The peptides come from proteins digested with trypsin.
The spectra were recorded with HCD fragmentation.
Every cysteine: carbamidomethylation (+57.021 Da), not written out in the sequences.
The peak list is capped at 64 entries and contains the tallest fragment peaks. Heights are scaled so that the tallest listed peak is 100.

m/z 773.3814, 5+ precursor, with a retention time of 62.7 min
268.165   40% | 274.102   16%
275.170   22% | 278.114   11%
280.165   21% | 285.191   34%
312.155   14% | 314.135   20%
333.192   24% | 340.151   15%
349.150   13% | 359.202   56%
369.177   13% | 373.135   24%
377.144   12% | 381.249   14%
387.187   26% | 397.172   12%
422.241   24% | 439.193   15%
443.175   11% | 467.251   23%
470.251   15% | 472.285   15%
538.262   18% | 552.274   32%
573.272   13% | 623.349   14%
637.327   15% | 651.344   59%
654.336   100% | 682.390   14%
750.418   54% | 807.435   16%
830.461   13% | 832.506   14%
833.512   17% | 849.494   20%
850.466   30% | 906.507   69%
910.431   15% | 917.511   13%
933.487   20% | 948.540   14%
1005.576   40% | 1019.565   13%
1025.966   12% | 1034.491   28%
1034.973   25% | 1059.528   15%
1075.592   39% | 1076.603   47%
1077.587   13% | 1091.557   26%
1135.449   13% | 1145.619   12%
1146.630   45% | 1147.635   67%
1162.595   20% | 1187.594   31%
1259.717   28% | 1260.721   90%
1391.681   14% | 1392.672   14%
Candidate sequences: none found